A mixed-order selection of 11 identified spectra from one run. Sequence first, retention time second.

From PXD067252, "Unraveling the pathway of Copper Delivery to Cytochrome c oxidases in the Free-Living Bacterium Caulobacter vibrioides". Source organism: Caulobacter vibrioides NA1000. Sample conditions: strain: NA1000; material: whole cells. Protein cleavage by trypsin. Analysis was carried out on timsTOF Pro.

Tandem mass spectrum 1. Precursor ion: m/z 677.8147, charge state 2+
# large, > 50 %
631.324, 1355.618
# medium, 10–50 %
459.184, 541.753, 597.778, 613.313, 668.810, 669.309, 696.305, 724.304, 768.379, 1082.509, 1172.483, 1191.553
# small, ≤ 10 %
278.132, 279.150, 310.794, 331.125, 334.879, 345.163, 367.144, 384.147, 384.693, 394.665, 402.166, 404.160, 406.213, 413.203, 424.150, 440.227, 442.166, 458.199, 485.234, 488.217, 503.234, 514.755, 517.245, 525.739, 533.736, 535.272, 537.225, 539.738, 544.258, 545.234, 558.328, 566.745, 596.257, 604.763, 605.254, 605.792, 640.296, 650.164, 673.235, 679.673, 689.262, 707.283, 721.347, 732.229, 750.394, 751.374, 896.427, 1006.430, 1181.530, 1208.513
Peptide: GSQGEQHPQGAMK (confidence 99%)
Ion assignments: {"631.324": "y6", "724.304": "b7", "669.309": "parent-NH3++", "696.305": "a7", "1082.509": "y10", "541.753": "y10++", "459.184": "b5", "668.810": "parent-H2O++", "768.379": "y7", "896.427": "y8", "605.792": "y11++", "406.213": "y4", "1006.430": "b10", "596.257": "b12-NH3++", "640.296": "y12-H2O++", "604.763": "b12++", "517.245": "y5-NH3", "1208.513": "b12", "707.283": "b7-NH3", "384.693": "y7++", "402.166": "int SQGE"}
RT: 11.2 min

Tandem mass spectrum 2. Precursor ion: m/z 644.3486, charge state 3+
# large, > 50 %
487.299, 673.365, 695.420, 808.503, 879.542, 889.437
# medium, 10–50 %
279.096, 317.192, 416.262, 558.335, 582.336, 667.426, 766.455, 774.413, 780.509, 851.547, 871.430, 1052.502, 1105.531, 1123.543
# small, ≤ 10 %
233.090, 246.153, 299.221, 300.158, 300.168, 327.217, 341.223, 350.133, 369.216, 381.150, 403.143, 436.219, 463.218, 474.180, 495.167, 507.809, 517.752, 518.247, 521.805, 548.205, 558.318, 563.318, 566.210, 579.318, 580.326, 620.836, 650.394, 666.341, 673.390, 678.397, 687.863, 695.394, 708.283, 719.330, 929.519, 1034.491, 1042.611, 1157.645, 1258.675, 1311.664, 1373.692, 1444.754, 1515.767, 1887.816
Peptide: LGRPTGLIAYDTDAAVAAR (confidence 99%)
Ion assignments: {"695.420": "b7", "879.542": "b9", "808.503": "b8", "487.299": "y5", "673.365": "y7", "889.437": "y9", "558.335": "y6", "774.413": "y8", "780.509": "a8", "1052.502": "y10", "667.426": "a7", "416.262": "y4", "851.547": "a9", "582.336": "b6", "279.096": "int YD", "1123.543": "y11", "317.192": "y3", "871.430": "y9-H2O", "1105.531": "y11-H2O", "1042.611": "b10", "517.752": "y10-H2O++", "1258.675": "b12", "1034.491": "y10-H2O", "1373.692": "b13", "350.133": "int AYD", "246.153": "y2", "1444.754": "b14", "620.836": "b12-H2O++", "518.247": "y10-NH3++", "521.805": "b10++", "1515.767": "b15", "678.397": "b7-NH3", "579.318": "b11++", "436.219": "y9-H2O++", "403.143": "int DTDA", "666.341": "y13-H2O++", "1157.645": "b11", "463.218": "int IAYD", "299.221": "a3", "300.168": "y3-NH3", "369.216": "int PTGL", "327.217": "b3"}
RT: 34.3 min

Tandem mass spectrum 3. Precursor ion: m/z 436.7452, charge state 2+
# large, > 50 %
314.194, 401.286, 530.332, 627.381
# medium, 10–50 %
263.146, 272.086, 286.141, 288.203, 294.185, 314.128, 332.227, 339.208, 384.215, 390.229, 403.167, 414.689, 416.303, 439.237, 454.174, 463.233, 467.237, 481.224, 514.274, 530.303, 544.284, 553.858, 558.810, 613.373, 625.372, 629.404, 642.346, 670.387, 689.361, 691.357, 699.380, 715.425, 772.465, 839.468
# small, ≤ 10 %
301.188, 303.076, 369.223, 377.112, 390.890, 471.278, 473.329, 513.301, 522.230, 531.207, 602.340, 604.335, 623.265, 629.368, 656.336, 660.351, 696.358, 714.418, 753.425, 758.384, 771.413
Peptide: TGSPELLR (confidence 99%)
Ion assignments: {"627.381": "y5", "530.332": "y4", "401.286": "y3", "314.194": "y5++", "288.203": "y2", "753.425": "y7-H2O", "513.301": "y4-NH3", "714.418": "y6"}
RT: 24.5 min

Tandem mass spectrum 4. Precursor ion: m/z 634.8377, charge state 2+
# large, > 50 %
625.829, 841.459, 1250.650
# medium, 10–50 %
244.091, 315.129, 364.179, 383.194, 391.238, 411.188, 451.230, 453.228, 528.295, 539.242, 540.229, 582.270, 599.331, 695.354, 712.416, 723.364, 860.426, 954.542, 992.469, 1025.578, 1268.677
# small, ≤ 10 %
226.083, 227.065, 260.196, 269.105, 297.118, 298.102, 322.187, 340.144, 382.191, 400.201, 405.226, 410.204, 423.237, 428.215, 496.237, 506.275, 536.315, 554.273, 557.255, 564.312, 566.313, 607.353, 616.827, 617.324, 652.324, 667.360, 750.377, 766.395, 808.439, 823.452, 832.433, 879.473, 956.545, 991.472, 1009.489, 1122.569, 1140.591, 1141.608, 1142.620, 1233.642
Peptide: QDALELAHMLK (confidence 99%)
Ion assignments: {"841.459": "y7", "625.829": "parent-H2O++", "712.416": "y6", "599.331": "y5", "860.426": "b8-H2O", "528.295": "y4", "1025.578": "y9", "391.238": "y3", "315.129": "b3", "723.364": "b7-H2O", "954.542": "y8", "540.229": "b5-NH3", "539.242": "b5-H2O", "451.230": "int ELAH", "411.188": "b4-NH3", "453.228": "int LAHM", "992.469": "b9-H2O M+1", "244.091": "b2", "652.324": "b6-H2O", "297.118": "b3-H2O", "823.452": "y7-H2O", "991.472": "b9-H2O", "340.144": "int AHM", "1122.569": "b10", "322.187": "int LAH", "298.102": "b3-NH3", "260.196": "y2", "557.255": "b5", "226.083": "b2-H2O", "269.105": "int HM", "496.237": "b9-H2O++", "410.204": "b4-H2O", "227.065": "b2-NH3", "382.191": "int HML", "428.215": "b4"}
RT: 36.6 min

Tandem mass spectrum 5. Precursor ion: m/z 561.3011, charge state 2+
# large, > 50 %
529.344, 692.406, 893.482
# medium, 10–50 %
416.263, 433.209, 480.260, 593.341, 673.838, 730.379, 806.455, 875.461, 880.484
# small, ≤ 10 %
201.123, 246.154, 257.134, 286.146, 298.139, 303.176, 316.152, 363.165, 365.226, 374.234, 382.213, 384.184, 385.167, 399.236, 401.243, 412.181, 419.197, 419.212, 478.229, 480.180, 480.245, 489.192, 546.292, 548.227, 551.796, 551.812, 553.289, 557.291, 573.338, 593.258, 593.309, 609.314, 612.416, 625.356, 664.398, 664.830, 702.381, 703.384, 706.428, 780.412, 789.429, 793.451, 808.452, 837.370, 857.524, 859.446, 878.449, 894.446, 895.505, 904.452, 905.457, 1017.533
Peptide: DISNYILQR (confidence 99%)
Ion assignments: {"893.482": "y7", "529.344": "y4", "692.406": "y5", "416.263": "y3", "806.455": "y6", "875.461": "y7-H2O", "303.176": "y2", "593.258": "b5", "298.139": "b3-H2O", "399.236": "y3-NH3", "789.429": "y6-NH3", "412.181": "b4-H2O", "201.123": "a2", "316.152": "b3", "286.146": "y2-NH3", "478.229": "int ISNY"}
RT: 36.3 min

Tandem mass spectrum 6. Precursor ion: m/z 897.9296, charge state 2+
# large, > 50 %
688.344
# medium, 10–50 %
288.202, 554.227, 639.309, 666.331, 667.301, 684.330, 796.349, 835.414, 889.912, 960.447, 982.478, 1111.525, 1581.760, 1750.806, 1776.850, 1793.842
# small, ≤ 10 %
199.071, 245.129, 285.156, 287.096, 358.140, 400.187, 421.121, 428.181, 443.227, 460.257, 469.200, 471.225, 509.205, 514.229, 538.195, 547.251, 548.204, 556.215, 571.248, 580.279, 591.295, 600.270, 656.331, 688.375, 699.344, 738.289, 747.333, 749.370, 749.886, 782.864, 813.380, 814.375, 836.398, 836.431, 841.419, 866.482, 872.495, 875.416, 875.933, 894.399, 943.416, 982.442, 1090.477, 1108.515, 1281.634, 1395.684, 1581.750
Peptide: NVADNGIEFFPMGDIR (confidence 99%)
Ion assignments: {"688.344": "y6", "1111.525": "y9", "982.478": "y8", "667.301": "b7-NH3", "288.202": "y2", "835.414": "y7", "960.447": "b9", "796.349": "b8-NH3", "666.331": "b7-H2O", "554.227": "b6-NH3", "684.330": "b7", "460.257": "y4", "514.229": "b5", "571.248": "b6", "1090.477": "b10-NH3", "400.187": "b4", "943.416": "b9-NH3", "591.295": "y5", "813.380": "b8", "358.140": "int ADNG", "747.333": "y13-NH3++", "1281.634": "y11", "443.227": "y4-NH3", "1395.684": "y12", "285.156": "b3", "547.251": "y9-H2O++", "1581.750": "y14", "782.864": "y14-NH3++", "245.129": "int FP"}
RT: 44.3 min

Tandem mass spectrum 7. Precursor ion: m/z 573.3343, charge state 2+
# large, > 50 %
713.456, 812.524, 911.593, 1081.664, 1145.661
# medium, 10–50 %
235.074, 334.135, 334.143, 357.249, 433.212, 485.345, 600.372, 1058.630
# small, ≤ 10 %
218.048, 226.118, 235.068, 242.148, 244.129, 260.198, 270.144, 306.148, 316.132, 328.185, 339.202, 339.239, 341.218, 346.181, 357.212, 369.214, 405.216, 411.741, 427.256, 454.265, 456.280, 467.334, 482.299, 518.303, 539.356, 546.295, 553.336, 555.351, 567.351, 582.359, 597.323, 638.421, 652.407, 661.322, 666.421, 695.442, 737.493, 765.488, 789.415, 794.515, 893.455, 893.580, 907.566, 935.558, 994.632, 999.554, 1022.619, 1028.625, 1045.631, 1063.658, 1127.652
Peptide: SM(ox)VVLDKPIK (confidence 99%)
Ion assignments: {"1145.661": "parent", "812.524": "y7", "911.593": "y8", "713.456": "y6", "485.345": "y4", "357.249": "y3", "334.143": "b3", "600.372": "y5", "235.074": "b2", "433.212": "b4", "1058.630": "y9", "405.216": "a4", "994.632": "y9-CH4SO", "270.144": "b3-CH4SO", "427.256": "int VVLD", "339.239": "y3-H2O", "546.295": "b5", "306.148": "a3", "695.442": "y6-H2O", "357.212": "int LDK", "467.334": "y4-H2O", "454.265": "int LDKP", "935.558": "b9-CH4SO", "794.515": "y7-H2O", "244.129": "int DK", "369.214": "b4-CH4SO", "661.322": "b6", "597.323": "b6-CH4SO", "893.580": "y8-H2O", "999.554": "b9", "346.181": "int M(ox)VV", "328.185": "int VLD", "456.280": "int VLDK", "260.198": "y2", "316.132": "b3-H2O", "518.303": "a5", "482.299": "b5-CH4SO", "582.359": "y5-H2O", "789.415": "b7"}
RT: 23.3 min

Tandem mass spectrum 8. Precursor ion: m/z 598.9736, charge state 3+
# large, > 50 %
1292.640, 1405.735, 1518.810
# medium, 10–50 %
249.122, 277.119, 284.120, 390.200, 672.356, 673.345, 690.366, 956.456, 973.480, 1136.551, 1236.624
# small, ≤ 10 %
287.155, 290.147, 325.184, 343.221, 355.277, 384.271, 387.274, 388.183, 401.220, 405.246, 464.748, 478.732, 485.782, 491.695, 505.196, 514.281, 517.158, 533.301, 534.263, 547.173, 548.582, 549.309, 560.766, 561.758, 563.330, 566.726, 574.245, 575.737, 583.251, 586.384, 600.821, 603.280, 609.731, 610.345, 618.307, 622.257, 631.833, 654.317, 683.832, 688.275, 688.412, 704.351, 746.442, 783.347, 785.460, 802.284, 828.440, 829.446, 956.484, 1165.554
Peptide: FEILGVYPADPFRDR (confidence 90%)
Ion assignments: {"1292.640": "y11", "1405.735": "y12", "1518.810": "y13", "973.480": "y8", "277.119": "b2", "390.200": "b3", "1136.551": "y9", "690.366": "y5", "956.456": "y8-NH3", "249.122": "a2", "673.345": "y5-NH3", "672.356": "y5-H2O", "618.307": "y10++", "290.147": "y2", "478.732": "y8-NH3++"}
RT: 42.8 min

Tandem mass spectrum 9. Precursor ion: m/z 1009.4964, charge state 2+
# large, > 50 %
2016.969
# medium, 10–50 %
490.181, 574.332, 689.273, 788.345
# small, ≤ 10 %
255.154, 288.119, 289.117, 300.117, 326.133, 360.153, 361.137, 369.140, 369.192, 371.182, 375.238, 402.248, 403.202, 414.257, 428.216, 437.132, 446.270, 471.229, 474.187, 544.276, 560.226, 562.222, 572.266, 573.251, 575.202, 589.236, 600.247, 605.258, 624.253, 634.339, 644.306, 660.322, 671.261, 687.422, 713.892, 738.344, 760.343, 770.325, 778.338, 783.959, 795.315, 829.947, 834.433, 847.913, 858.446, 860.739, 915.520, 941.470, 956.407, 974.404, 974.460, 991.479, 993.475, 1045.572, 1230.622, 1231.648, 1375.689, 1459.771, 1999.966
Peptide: SDTGEAQVDAEDLLQASLR (confidence 90%)
Ion assignments: {"689.273": "b7", "574.332": "y5", "490.181": "b5", "788.345": "b8", "671.261": "b7-H2O", "375.238": "y3", "687.422": "y6", "770.325": "b8-H2O", "446.270": "y4", "974.404": "b10", "1230.622": "y11", "288.119": "int TGE", "361.137": "b4", "428.216": "int EAQV", "915.520": "y8", "956.407": "b10-H2O"}
RT: 41.8 min

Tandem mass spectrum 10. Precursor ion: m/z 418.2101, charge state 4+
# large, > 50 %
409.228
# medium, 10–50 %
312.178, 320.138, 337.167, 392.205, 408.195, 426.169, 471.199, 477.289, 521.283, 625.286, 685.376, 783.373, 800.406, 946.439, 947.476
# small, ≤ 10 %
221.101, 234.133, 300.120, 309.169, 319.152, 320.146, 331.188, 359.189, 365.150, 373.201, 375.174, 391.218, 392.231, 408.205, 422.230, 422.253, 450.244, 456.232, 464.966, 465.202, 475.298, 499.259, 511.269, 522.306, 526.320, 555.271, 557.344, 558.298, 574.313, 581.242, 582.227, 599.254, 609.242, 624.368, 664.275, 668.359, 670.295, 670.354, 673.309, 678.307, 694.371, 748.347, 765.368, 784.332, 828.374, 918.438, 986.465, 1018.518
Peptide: MALAQHAFDYLPHR (confidence 99%)
Ion assignments: {"409.228": "y3", "471.199": "int HAFD", "947.476": "y7", "685.376": "y5", "312.178": "y2", "800.406": "y6", "783.373": "y6-NH3", "426.169": "int FDY", "392.205": "y3-NH3", "1018.518": "y8", "522.306": "y4", "391.218": "y3-H2O", "450.244": "int LAQH", "511.269": "int YLPH", "748.347": "b13++", "668.359": "y5-NH3"}
RT: 35.7 min

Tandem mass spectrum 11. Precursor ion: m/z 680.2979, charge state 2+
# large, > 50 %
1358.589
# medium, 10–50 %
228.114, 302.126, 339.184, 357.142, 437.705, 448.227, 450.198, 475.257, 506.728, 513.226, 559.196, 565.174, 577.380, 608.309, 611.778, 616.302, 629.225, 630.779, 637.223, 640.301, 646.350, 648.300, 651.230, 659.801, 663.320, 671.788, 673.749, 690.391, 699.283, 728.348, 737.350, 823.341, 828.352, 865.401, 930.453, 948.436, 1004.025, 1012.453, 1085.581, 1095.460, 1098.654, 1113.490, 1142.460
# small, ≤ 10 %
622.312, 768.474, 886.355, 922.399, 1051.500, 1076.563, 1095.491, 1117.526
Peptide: M(ox)VTM(ox)QDFEQAK (confidence 99%)
Ion assignments: {"671.788": "parent-NH3++", "506.728": "y8++", "865.401": "y7", "1012.453": "y8", "737.350": "y6", "1113.490": "y9", "475.257": "y4", "1142.460": "b9", "1095.491": "y9-H2O", "622.312": "y5"}
RT: 21.5 min